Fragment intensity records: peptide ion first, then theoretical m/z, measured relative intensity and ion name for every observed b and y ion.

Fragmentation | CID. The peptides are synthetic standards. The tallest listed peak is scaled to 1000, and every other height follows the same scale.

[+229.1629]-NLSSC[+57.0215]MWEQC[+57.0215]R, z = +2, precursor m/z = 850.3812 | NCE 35
[344.213,636] b1,
[457.297,364] b2,
[463.208,455] y3,
[544.329,364] b3,
[592.251,273] y4,
[631.361,182] b4,
[778.330,364] y5,
[791.392,455] b5,
[909.371,273] y6,
[922.432,727] b6,
[1069.401,182] y7,
[1108.512,636] b7,
[1156.433,545] y8,
[1237.554,909] b8,
[1243.465,1000] y9,
[1356.549,455] y10,
[1365.613,273] b9,
[1525.644,182] b10

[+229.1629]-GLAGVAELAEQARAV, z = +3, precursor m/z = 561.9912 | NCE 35
[189.123,40] y2,
[345.224,110] y3,
[416.262,120] y4,
[429.246,10] y8²⁺,
[471.313,220] b3,
[493.767,20] y9²⁺,
[528.334,110] b4,
[529.285,140] y10²⁺,
[544.320,160] y5,
[627.403,50] b5,
[673.363,80] y6,
[698.440,20] b6,
[744.400,50] y7,
[748.425,1000] b13²⁺,
[783.944,720] b14²⁺,
[827.482,80] b7,
[940.567,20] b8,
[1011.604,10] b9

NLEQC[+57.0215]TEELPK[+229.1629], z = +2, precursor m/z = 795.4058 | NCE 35
[357.177,20] b3,
[376.276,70] y1,
[473.328,1000] y2,
[485.235,20] b4,
[586.413,140] y3,
[617.321,60] y8²⁺,
[645.266,30] b5,
[681.842,50] y9²⁺,
[715.455,100] y4,
[738.384,10] y10²⁺,
[746.314,20] b6,
[844.498,50] y5,
[875.356,30] b7,
[945.545,50] y6,
[1004.399,70] b8,
[1105.576,60] y7,
[1117.483,320] b9,
[1214.536,20] b10,
[1233.635,30] y8

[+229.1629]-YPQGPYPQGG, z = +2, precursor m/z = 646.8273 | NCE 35
[358.172,490] y4,
[393.234,190] b1,
[521.235,10] y5,
[618.345,330] b3,
[675.366,230] b4,
[772.419,20] b5,
[803.368,10] y8,
[900.421,170] y9,
[935.482,1000] b6

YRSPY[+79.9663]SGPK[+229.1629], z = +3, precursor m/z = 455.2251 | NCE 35
[237.168,1000] y2²⁺,
[265.679,250] y3²⁺,
[309.195,90] y4²⁺,
[320.172,40] b2,
[374.147,170] b5²⁺,
[376.276,360] y1,
[407.204,40] b3,
[417.663,80] b6²⁺,
[430.709,20] y5²⁺,
[446.173,360] b7²⁺,
[473.328,580] y2,
[479.236,30] y6²⁺,
[494.700,80] b8²⁺,
[504.257,20] b4,
[522.752,90] y7²⁺,
[530.350,70] y3,
[600.802,20] y8²⁺,
[617.382,60] y4,
[747.286,130] b5,
[834.318,120] b6,
[891.340,280] b7

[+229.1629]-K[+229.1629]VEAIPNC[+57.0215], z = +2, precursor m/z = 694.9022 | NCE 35
[293.091,40] y2,
[390.144,460] y3,
[443.792,210] b4²⁺,
[500.334,400] b5²⁺,
[503.228,20] y4,
[548.860,40] b6²⁺,
[587.428,30] b1,
[605.882,120] b7²⁺,
[815.539,50] b3,
[886.576,170] b4,
[999.660,1000] b5,
[1210.756,10] b7

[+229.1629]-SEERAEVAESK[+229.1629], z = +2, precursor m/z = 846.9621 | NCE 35
[317.202,395] b1,
[376.276,158] y1,
[446.245,132] b2,
[463.308,500] y2,
[466.238,79] b6²⁺,
[515.772,132] b7²⁺,
[551.291,53] b8²⁺,
[559.822,447] y8²⁺,
[575.287,53] b3,
[615.812,263] b9²⁺,
[624.343,1000] y9²⁺,
[663.387,132] y4,
[688.865,105] y10²⁺,
[731.389,184] b4,
[762.456,421] y5,
[802.426,974] b5,
[891.498,211] y6,
[931.468,263] b6,
[962.536,132] y7,
[1030.537,132] b7,
[1101.574,105] b8,
[1118.637,132] y8,
[1230.616,368] b9,
[1247.679,105] y9,
[1317.648,105] b10

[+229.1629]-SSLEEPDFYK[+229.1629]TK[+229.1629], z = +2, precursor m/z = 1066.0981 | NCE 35
[317.202,20] b1,
[376.276,100] y1,
[404.234,80] b2,
[477.323,20] y2,
[517.318,100] b3,
[646.361,290] b4,
[678.900,260] y7²⁺,
[743.421,50] y8²⁺,
[775.404,510] b5,
[807.943,30] y9²⁺,
[827.940,50] b10²⁺,
[834.581,150] y3,
[864.485,90] y10²⁺,
[872.456,40] b6,
[878.464,50] b11²⁺,
[908.001,40] y11²⁺,
[987.483,1000] b7,
[997.645,80] y4,
[1134.552,20] b8,
[1144.713,610] y5,
[1259.740,40] y6,
[1297.615,50] b9,
[1356.793,760] y7,
[1485.835,220] y8,
[1614.878,70] y9,
[1654.873,60] b10,
[1727.962,50] y10,
[1755.921,60] b11,
[1814.994,50] y11

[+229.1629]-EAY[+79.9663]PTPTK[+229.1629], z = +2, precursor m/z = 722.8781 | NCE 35
[359.213,230] b1,
[376.276,130] y1,
[430.250,150] b2,
[477.323,20] y2,
[574.376,360] y3,
[673.280,1000] b3,
[675.424,50] y4,
[770.332,10] b4,
[772.477,510] y5,
[871.380,50] b5,
[1015.506,80] y6,
[1069.480,40] b7,
[1086.543,190] y7

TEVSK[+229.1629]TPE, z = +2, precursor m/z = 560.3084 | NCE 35
[231.098,120] b2,
[245.113,620] y2,
[330.166,50] b3,
[346.161,190] y3,
[387.732,10] b5²⁺,
[417.198,40] b4,
[438.255,120] b6²⁺,
[445.263,410] y6²⁺,
[486.782,60] b7²⁺,
[509.785,10] y7²⁺,
[703.419,60] y4,
[774.456,230] b5,
[790.451,220] y5,
[875.504,1000] b6,
[889.519,70] y6

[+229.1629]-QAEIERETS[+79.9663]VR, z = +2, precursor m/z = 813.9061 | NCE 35
[274.187,110] y2,
[358.229,130] b1,
[414.192,10] y6²⁺,
[429.266,100] b2,
[441.186,50] y3,
[535.255,60] y8²⁺,
[542.233,70] y4,
[543.293,90] b7²⁺,
[558.308,300] b3,
[593.817,200] b8²⁺,
[635.295,60] y10²⁺,
[671.393,220] b4,
[677.316,150] b9²⁺,
[726.850,1000] b10²⁺,
[800.435,360] b5,
[827.377,130] y6,
[956.420,200] y7,
[1069.504,140] y8,
[1085.579,340] b7,
[1186.627,140] b8,
[1198.546,10] y9,
[1269.583,90] y10,
[1353.625,30] b9,
[1452.693,600] b10

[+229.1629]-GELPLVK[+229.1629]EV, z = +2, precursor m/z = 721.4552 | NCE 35
[287.192,50] b1,
[416.234,620] b2,
[457.300,10] y6²⁺,
[529.318,530] b3,
[598.394,560] b7²⁺,
[604.387,280] y3,
[626.371,40] b4,
[662.916,860] b8²⁺,
[703.455,140] y4,
[739.455,160] b5,
[816.539,50] y5,
[838.524,200] b6,
[913.592,1000] y6,
[1026.676,260] y7,
[1155.719,40] y8

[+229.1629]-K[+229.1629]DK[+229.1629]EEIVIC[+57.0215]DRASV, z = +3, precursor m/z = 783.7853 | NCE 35
[294.218,22] b1²⁺,
[351.731,109] b2²⁺,
[432.257,283] y4,
[516.779,22] y9²⁺,
[530.360,65] b3²⁺,
[547.283,43] y5,
[581.300,43] y10²⁺,
[587.428,217] b1,
[594.881,326] b4²⁺,
[645.822,217] y11²⁺,
[659.403,348] b5²⁺,
[702.455,783] b2,
[707.314,152] y6,
[715.945,326] b6²⁺,
[765.479,739] b7²⁺,
[820.398,130] y7,
[822.021,196] b8²⁺,
[824.451,1000] y12²⁺,
[881.964,87] y13²⁺,
[902.036,43] b9²⁺,
[919.467,152] y8,
[959.550,652] b10²⁺,
[1032.551,174] y9,
[1059.713,43] b3,
[1161.593,109] y10,
[1290.636,22] y11,
[1647.894,43] y12

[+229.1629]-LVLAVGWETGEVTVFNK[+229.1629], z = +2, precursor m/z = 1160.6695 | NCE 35
[343.254,100] b1,
[376.276,100] y1,
[442.323,350] b2,
[490.319,120] y2,
[555.407,500] b3,
[626.444,780] b4,
[637.387,420] y3,
[676.867,10] y10²⁺,
[725.512,710] b5,
[736.456,140] y4,
[769.906,20] y11²⁺,
[782.534,380] b6,
[837.503,350] y5,
[847.951,30] y13²⁺,
[883.470,20] y14²⁺,
[936.572,230] y6,
[940.012,20] y15²⁺,
[968.613,410] b7,
[989.546,20] y16²⁺,
[1065.614,100] y7,
[1097.656,410] b8,
[1122.636,280] y8,
[1198.703,210] b9,
[1223.683,460] y9,
[1255.725,60] b10,
[1352.726,510] y10,
[1384.767,220] b11,
[1483.836,290] b12,
[1538.805,320] y11,
[1584.883,90] b13,
[1595.827,1000] y12,
[1683.952,50] b14,
[1694.895,390] y13,
[1765.932,220] y14,
[1831.020,110] b15,
[1879.016,180] y15,
[1945.063,60] b16,
[1978.085,60] y16